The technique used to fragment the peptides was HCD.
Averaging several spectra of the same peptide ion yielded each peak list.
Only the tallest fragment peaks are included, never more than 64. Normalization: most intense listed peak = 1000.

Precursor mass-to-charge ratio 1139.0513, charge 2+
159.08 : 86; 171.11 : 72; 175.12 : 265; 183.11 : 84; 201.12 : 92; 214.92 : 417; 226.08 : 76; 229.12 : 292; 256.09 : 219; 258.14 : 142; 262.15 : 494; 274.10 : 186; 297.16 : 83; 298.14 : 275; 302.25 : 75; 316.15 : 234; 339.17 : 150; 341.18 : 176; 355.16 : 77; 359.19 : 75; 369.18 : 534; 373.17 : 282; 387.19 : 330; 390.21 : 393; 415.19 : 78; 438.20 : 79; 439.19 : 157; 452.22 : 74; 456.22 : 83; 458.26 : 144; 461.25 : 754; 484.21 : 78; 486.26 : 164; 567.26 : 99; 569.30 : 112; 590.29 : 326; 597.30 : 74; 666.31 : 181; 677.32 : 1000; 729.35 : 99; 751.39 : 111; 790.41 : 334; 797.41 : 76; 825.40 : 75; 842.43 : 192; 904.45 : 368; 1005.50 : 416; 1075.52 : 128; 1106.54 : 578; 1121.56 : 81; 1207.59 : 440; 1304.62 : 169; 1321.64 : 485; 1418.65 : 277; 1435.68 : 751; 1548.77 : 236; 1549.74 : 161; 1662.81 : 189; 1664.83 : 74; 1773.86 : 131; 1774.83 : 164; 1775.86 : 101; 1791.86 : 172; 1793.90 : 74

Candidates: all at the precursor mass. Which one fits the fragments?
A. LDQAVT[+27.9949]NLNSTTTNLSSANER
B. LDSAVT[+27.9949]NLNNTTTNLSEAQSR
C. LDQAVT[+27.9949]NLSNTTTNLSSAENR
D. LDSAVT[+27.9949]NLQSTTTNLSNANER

B = LDSAVT[+27.9949]NLNNTTTNLSEAQSR.

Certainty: 99%
Peak identities: 175.12 [y1] | 262.15 [y2] | 390.21 [y3] | 461.25 [y4] | 590.29 [y5] | 677.32 [y6] | 790.41 [y7] | 904.45 [y8] | 1005.50 [y9] | 1106.54 [y10] | 1207.59 [y11] | 1321.64 [y12] | 1435.68 [y13] | 1548.77 [y14] | 1662.81 [y15] | 1791.86 [y16] | 229.12 [b2] | 316.15 [b3] | 387.19 [b4] | 486.26 [b5] | 729.35 [b7] | 842.43 [b8] | 1304.62 [y12-NH3] | 1418.65 [y13-NH3] | 1774.83 [y16-NH3] | 298.14 [b3-H2O] | 369.18 [b4-H2O] | 825.40 [b8-NH3] | 201.12 [a2] | 359.19 [a4] | 458.26 [a5] | 159.08 [int(SA)] | 171.11 [int(AV)] | 256.09 [int(DSA-H2O)] | 258.14 [int(SAV)] | 274.10 [int(DSA)] | 373.17 [int(DSAV)] | 456.22 [int(NLNN)] | 1775.86 [y16-NH3 M+1]